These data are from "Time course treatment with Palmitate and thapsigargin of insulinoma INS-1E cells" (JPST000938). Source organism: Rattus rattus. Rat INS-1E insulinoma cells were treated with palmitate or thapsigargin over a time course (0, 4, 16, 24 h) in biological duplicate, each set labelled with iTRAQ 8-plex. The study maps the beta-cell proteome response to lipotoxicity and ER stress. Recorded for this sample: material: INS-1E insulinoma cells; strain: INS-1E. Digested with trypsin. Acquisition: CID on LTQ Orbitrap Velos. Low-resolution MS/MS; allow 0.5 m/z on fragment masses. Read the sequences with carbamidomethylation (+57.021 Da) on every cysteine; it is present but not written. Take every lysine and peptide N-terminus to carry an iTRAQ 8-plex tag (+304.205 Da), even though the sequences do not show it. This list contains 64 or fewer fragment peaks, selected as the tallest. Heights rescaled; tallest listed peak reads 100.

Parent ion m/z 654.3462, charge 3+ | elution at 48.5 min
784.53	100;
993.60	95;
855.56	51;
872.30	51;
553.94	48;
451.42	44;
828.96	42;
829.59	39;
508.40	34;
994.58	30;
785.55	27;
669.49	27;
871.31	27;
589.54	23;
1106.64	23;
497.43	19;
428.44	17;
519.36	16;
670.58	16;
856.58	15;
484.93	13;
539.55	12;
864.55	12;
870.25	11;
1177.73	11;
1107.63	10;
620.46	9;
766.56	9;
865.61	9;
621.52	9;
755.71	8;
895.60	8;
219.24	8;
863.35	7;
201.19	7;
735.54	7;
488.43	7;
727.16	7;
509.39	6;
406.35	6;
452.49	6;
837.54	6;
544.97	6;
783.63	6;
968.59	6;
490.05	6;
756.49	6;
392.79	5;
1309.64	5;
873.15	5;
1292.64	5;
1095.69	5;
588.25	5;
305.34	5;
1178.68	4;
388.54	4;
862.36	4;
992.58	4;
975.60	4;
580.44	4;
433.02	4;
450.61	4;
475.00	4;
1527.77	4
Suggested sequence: TLTDEELADW(+31.99)K (0.90)
Mods: dioxidation on W10
Elemental formula: C72[13C]14H137N19[15N]2O30
Protein match: Signal transducer and activator of transcription 3 (Stat3, P52631)
Protein positions: 234-244
Order taken from the database: none
Peak identities: y3(2+) 392.79, b1 406.35, y4(2+) 428.44, b5(2+) 433.02, y1 451.42, y1+i 452.49, y5(2+) 484.93, b6-H2O(2+) 488.43, b6(2+) 497.43, b2 519.36, b7-H2O(2+) 544.97, b7(2+) 553.94, b8-H2O(2+) 580.44, b8(2+) 589.54, b3 620.46, y2 669.49, b4 735.54, b10(2+) 755.71, y3-H2O 766.56, y3 784.53, y3+i 785.55, y4-H2O 837.54, y4 855.56, y4+i 856.58, b5 864.55, y5 968.59, b6-H2O 975.60, b6 993.60, b6+i 994.58, b7 1106.64, b7+i 1107.63, b8 1177.73, b8+i 1178.68, b9 1292.64